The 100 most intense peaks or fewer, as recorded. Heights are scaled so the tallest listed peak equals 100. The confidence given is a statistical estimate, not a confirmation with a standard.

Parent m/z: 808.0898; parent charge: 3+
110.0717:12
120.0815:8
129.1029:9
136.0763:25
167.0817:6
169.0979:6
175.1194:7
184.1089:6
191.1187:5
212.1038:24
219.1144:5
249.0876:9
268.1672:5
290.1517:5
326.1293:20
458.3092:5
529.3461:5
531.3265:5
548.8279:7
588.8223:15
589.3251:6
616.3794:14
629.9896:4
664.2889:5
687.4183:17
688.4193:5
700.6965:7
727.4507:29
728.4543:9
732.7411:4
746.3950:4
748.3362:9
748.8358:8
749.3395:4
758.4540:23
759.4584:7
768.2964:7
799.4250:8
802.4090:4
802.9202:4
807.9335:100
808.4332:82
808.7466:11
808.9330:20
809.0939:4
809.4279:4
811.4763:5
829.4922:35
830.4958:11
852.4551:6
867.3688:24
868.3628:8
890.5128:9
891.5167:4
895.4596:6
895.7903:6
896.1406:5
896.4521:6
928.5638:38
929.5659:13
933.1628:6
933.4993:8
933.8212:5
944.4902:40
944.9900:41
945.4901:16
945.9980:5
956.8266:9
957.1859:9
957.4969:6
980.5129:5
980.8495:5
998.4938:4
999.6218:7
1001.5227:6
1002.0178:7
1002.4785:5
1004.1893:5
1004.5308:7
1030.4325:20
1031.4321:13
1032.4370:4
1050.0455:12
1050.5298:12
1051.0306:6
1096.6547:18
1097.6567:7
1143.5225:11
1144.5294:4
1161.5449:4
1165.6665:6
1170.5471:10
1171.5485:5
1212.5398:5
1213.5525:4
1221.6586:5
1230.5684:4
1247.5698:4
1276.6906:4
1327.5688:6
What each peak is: 944.9900 -> y16^2 iso1; 944.4902 -> y16^2; 727.4507 -> y7; 136.0763 -> Y immonium; 945.4901 -> y16^2 iso2; 1050.0455 -> y18^2; 728.4543 -> y7 iso1; 890.5128 -> y8; 175.1194 -> y1; 1002.0178 -> y17^2 iso1; 1001.5227 -> y17^2; 531.3265 -> y5; 945.9980 -> y16^2 iso3; 802.4090 -> precursor-NH3^3; 891.5167 -> y8 iso1; 1276.6906 -> y11
Candidates:
#1 (pyro)-QVLPNPWDNVEEKYPVGSIVR 99%
Modified residues: cyclisation to pyroglutamate on the N-terminus; Molecular formula: C111H168N28O33; Theoretical neutral mass: 2421.2329 Da; Precursor error: +6.1 ppm; Matched intensity: 20%; Bond coverage: 8 of 20; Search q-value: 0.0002; Source protein: 4-hydroxy-3-methylbut-2-enyl diphosphate reductase (ispH, A0A1M6HHQ0); Position in protein: 587-607; Precursor neutral mass: 2421.248 Da; Order not fixed by the main ion series: Q1-L3, P6-V10, E11-K13, P15-V16, G17-V20

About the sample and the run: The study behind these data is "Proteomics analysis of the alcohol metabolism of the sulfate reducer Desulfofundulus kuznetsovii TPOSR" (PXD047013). The sample under study is from Desulfofundulus sp. TPOSR. Experimental condition: strain: TPOSR (DSM 110707); genome: GCF_011393055.1; material: cells; treatment: lactate (20 mM) as electron donor; time: mid-exponential phase. Digested with trypsin. Instrument: Orbitrap Exploris 480, HCD.